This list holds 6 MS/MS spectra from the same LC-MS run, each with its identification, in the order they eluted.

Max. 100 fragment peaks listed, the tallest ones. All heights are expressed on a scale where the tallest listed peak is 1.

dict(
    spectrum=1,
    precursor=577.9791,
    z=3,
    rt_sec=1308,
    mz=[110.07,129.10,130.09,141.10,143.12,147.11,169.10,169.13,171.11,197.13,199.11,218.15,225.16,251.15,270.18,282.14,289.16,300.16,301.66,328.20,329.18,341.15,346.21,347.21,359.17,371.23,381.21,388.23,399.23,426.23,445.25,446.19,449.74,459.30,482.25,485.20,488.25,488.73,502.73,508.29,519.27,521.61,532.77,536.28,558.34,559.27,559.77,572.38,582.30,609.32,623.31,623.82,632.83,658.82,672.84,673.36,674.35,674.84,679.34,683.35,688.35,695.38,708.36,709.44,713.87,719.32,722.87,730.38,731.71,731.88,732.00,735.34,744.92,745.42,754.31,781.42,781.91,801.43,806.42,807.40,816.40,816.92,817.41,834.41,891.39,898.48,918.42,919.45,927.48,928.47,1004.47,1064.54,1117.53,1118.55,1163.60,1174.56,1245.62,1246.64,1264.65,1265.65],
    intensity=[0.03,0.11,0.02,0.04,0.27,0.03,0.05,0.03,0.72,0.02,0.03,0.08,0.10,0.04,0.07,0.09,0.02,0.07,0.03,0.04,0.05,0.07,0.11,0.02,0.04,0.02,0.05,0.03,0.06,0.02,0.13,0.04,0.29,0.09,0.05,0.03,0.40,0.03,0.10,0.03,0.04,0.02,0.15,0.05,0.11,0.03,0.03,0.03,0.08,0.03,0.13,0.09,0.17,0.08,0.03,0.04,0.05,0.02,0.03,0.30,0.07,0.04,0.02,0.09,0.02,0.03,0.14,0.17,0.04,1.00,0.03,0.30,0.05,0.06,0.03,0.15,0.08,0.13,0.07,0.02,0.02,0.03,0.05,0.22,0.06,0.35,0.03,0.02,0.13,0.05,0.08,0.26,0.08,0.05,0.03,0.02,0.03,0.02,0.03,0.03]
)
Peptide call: VAVPTTVHCDHLIQAK
Estimated confidence: fairly confident, 90%
Protein match: Aconitate hydratase A (Celly_0466, F0R9H9) | Protein positions: 86-101 | Taxon: Cellulophaga lytica
Peak labels: {"110.07": "imm H", "129.10": "y1-H2O", "130.09": "y1-NH3", "143.12": "a2", "147.11": "y1", "169.13": "internal VP-CO", "171.11": "b2", "197.13": "internal VP", "199.11": "internal PT", "218.15": "y2", "251.15": "internal HL", "270.18": "b3", "282.14": "internal PTT-H2O", "300.16": "internal PTT", "328.20": "y3-H2O", "329.18": "y3-NH3", "346.21": "y3", "399.23": "internal VPTT", "459.30": "y4", "488.25": "y13 3+", "532.77": "y9 2+", "536.28": "internal PTTVH", "572.38": "y5", "582.30": "y10 2+", "623.82": "y11-H2O 2+", "632.83": "y11 2+", "674.35": "y12-H2O 2+", "674.84": "y12-NH3 2+", "683.35": "y12 2+", "709.44": "y6", "722.87": "y13-H2O 2+", "731.88": "y13 2+", "781.42": "y14 2+", "816.92": "y15 2+", "927.48": "y8", "1064.54": "y9", "1163.60": "y10", "1246.64": "y11-H2O", "1264.65": "y11", "1265.65": "y11 isotope"}

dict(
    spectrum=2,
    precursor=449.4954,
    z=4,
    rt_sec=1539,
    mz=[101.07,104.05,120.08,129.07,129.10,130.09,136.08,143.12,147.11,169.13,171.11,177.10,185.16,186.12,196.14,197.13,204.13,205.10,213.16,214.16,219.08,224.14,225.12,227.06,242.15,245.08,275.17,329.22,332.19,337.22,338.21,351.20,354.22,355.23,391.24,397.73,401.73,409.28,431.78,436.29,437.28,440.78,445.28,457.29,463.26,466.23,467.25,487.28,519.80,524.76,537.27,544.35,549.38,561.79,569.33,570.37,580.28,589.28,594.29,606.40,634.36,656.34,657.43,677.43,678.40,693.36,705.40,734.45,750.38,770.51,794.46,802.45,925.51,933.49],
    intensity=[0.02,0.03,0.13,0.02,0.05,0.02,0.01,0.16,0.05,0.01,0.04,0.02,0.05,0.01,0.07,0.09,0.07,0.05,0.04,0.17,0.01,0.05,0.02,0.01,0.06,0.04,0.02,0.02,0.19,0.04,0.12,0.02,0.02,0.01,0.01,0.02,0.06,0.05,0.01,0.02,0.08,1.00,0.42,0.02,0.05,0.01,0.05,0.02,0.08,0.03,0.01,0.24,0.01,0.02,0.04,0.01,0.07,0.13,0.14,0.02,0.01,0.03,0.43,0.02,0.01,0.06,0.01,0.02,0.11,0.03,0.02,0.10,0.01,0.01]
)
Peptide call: LEDGGSVVLMSHLGRPK
Estimated confidence: fairly confident, 90%
PTMs: none | Error: +3.7 ppm | Protein match: Phosphoglycerate kinase (pgk, F0RHC6) | Protein positions: 47-63 | Taxon: Cellulophaga lytica
Peak labels: {"104.05": "imm M", "129.10": "y1-H2O", "130.09": "y1-NH3", "147.11": "y1", "225.12": "b2-H2O", "354.22": "y6 2+", "397.73": "y7 2+", "457.29": "y4", "463.26": "y8 2+", "519.80": "y9 2+", "569.33": "y10 2+", "570.37": "y5", "794.46": "y7", "925.51": "y8"}

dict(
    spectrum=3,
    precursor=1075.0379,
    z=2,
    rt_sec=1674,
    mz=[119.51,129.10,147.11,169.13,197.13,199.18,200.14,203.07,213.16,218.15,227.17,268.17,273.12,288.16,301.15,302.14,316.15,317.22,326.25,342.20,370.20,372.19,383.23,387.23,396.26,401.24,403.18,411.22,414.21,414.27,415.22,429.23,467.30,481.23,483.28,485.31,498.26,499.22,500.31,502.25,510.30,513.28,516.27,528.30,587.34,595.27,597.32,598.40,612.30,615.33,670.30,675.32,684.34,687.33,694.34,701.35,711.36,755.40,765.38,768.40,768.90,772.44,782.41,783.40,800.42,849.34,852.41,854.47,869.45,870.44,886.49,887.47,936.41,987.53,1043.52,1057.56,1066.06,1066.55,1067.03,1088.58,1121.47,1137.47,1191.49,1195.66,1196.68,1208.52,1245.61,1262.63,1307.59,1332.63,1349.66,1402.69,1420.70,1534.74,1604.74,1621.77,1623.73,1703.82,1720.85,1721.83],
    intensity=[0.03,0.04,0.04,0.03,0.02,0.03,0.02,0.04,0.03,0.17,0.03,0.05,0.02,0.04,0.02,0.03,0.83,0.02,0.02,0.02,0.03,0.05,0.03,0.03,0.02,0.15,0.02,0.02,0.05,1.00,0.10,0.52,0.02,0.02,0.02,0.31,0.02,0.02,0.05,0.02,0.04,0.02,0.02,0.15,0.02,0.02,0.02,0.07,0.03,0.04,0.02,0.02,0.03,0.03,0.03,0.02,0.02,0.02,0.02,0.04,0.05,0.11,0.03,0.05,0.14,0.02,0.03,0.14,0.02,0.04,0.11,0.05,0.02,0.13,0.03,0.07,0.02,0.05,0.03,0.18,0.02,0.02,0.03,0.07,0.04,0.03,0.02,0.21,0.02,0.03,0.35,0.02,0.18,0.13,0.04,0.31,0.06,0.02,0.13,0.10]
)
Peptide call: SDLIVSNASC[+71.0371]TTNC[+71.0371]LAPVAK
Estimated confidence: fairly confident, 90%
Protein match: Glyceraldehyde-3-phosphate dehydrogenase (Celly_2598, F0R9S0) | Protein positions: 142-161 | Taxon: Cellulophaga lytica
Peak labels: {"129.10": "y1-H2O", "147.11": "y1", "169.13": "internal PV-CO", "197.13": "internal PV", "199.18": "internal LI-CO", "200.14": "y2-H2O", "203.07": "b2", "213.16": "internal IV", "218.15": "y2", "227.17": "internal LI", "268.17": "internal APV", "273.12": "internal SNA", "288.16": "a3", "301.15": "internal VSN", "316.15": "b3", "317.22": "y3", "326.25": "internal LIV", "342.20": "internal DLI", "372.19": "internal VSNA", "396.26": "y4-H2O", "401.24": "a4", "411.22": "b4-H2O", "414.27": "y4", "429.23": "b4", "485.31": "y5", "500.31": "a5", "510.30": "b5-H2O", "528.30": "b5", "587.34": "a6", "597.32": "b6-H2O", "598.40": "y6", "615.33": "b6", "711.36": "b7-H2O", "772.44": "y7", "782.41": "b8-H2O", "783.40": "b8-NH3", "800.42": "b8", "852.41": "y16-NH3 2+", "869.45": "b9-H2O", "886.49": "y8", "987.53": "y9", "1088.58": "y10", "1245.61": "y11-NH3", "1262.63": "y11", "1332.63": "y12-NH3", "1349.66": "y12", "1402.69": "y13-H2O", "1420.70": "y13", "1534.74": "y14", "1604.74": "y15-NH3", "1621.77": "y15", "1703.82": "y16-NH3", "1720.85": "y16"}

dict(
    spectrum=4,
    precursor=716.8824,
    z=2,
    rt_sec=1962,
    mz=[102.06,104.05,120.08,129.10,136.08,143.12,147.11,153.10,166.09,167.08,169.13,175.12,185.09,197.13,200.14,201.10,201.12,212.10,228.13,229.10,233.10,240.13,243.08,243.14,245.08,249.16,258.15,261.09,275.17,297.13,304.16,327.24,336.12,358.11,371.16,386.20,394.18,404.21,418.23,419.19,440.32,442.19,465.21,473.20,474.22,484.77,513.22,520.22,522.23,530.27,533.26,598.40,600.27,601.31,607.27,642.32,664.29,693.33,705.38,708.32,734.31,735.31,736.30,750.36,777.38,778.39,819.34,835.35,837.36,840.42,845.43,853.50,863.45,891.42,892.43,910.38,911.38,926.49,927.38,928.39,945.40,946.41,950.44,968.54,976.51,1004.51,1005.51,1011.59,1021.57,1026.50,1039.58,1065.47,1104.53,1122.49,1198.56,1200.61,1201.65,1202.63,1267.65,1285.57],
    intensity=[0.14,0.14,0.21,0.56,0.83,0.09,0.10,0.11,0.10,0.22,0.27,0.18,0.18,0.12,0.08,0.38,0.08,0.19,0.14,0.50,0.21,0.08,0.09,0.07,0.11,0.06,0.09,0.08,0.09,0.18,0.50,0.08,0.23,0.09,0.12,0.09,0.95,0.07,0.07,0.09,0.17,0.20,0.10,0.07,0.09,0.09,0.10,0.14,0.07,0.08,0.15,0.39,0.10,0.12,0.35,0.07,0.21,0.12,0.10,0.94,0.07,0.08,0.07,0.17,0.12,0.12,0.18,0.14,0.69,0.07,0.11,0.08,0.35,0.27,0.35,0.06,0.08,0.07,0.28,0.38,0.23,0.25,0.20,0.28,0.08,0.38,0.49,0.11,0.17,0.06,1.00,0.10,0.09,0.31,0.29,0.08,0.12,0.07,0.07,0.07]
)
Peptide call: KVVISAPSADAPMF
Estimated confidence: confident, 99%
PTMs: none | Error: +4.9 ppm | Protein match: Glyceraldehyde-3-phosphate dehydrogenase (Celly_2598, F0R9S0) | Protein positions: 117-130 | Taxon: Cellulophaga lytica
Peak labels: {"104.05": "imm M", "120.08": "imm F", "166.09": "y1", "297.13": "y2", "327.24": "b3", "371.16": "internal PSAD", "394.18": "y3", "440.32": "b4", "442.19": "internal PSADA", "465.21": "y4", "484.77": "b10 2+", "598.40": "b6", "968.54": "b10", "1011.59": "a11", "1021.57": "b11-H2O", "1039.58": "b11"}

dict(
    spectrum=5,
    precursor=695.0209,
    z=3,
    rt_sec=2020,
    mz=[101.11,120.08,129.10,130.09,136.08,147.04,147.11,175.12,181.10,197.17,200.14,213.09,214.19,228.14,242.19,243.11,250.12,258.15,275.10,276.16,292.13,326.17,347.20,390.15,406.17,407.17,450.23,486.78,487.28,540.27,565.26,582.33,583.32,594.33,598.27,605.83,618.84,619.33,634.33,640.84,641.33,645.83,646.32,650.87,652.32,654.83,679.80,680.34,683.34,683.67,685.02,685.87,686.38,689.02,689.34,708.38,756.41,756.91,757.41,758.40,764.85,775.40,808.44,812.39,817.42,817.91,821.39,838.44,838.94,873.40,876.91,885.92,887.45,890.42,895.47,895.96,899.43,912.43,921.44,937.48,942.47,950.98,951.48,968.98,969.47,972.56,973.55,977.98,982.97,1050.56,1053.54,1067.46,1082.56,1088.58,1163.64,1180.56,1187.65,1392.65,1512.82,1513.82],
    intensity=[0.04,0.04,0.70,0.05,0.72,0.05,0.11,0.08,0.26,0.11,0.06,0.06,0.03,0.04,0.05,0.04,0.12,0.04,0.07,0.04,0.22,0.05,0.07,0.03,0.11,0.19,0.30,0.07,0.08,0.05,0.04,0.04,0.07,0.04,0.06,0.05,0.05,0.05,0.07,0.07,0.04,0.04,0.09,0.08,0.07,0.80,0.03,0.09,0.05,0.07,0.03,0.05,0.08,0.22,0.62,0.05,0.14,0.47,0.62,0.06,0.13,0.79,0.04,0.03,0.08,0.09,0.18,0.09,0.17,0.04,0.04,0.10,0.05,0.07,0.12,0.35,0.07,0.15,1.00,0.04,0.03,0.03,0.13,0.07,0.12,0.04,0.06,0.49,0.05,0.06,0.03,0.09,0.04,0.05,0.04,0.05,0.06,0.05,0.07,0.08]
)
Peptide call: KIAELGIYPAVDPLDSTSR + a calcium ion in place of two protons (+37.947 Da) (site open)
Estimated confidence: fairly confident, 90%
Protein match: ATP synthase subunit beta (atpD, F0RER9) | Protein positions: 363-381 | Taxon: Cellulophaga lytica
Peak labels: {"101.11": "a1", "136.08": "imm Y", "175.12": "y1", "214.19": "a2", "242.19": "b2", "326.17": "internal PLD", "450.23": "y4", "565.26": "y5", "598.27": "y11 2+", "645.83": "b12-H2O 2+", "646.32": "b12-NH3 2+", "652.32": "y18 3+", "654.83": "b12 2+", "679.80": "y12 2+", "689.02": "p-H2O 3+", "689.34": "p-NH3 3+", "764.85": "y14 2+", "775.40": "y7", "812.39": "y15-H2O 2+", "817.42": "b15 2+", "821.39": "y15 2+", "876.91": "y16-H2O 2+", "885.92": "y16 2+", "912.43": "y17-H2O 2+", "921.44": "y17 2+", "968.98": "y18-H2O 2+", "969.47": "y18-H2O 2+ isotope", "977.98": "y18 2+"}

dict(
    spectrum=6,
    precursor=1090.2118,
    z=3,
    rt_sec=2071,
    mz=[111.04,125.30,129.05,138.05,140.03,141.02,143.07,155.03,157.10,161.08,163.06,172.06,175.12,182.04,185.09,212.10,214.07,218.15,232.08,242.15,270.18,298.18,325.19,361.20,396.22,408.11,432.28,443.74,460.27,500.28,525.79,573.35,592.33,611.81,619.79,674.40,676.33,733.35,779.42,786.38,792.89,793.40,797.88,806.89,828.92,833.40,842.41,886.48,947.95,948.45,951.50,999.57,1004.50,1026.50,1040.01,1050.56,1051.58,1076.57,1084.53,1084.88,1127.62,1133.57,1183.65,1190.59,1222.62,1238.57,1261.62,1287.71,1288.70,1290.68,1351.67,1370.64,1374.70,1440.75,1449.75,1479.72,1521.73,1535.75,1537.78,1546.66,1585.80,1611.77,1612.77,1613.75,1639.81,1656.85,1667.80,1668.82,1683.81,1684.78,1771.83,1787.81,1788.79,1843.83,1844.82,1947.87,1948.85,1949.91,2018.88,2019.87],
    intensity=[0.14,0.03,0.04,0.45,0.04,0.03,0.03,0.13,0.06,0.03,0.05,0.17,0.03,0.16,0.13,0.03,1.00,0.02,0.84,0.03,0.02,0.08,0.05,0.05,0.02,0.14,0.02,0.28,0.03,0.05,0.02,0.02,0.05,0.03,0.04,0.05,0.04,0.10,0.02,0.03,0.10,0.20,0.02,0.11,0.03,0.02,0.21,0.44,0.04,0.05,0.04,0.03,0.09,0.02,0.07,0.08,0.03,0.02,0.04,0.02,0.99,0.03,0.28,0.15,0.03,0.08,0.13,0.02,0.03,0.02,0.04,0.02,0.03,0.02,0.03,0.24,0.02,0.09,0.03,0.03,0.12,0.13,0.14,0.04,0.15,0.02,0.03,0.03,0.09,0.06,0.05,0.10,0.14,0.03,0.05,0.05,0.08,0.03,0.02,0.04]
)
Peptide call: LHDRGLSTAVGDEGGFAPNLAGGTEDALDTIAK
Estimated confidence: fairly confident, 90%
PTMs: none | Error: +3.9 ppm | Protein match: Enolase (eno, F0RF21) | Protein positions: 192-224 | Taxon: Cellulophaga lytica
Peak labels: {"218.15": "y2", "242.15": "internal LAG", "325.19": "internal PNL", "396.22": "internal APNL", "432.28": "y4", "525.79": "b10 2+", "611.81": "b12 2+", "676.33": "b13 2+", "733.35": "b15 2+", "779.42": "b7", "793.40": "y16 2+", "797.88": "b16-H2O 2+", "806.89": "b16 2+", "828.92": "y17 2+", "833.40": "b17-H2O 2+", "842.41": "b17 2+", "947.95": "b19 2+", "948.45": "b19 2+ isotope", "951.50": "b9", "1004.50": "b20 2+", "1040.01": "b21 2+", "1050.56": "b10", "1084.53": "p-NH3 3+", "1133.57": "y11", "1190.59": "y12", "1222.62": "b12", "1261.62": "y13", "1351.67": "b13", "1374.70": "y14", "1585.80": "y16", "1612.77": "b16", "1639.81": "y17-NH3", "1656.85": "y17", "1683.81": "b17"}

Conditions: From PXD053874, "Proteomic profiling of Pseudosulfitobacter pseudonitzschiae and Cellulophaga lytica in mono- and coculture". Species listed for the study: Cellulophaga lytica and Pseudosulfitobacter pseudonitzschiae. Sample conditions: material: cells from agar colonies; medium: RMAR agar (1.2% agar). For digestion, trypsin was used. The spectra come from Orbitrap Exploris 480, and fragmentation was by HCD.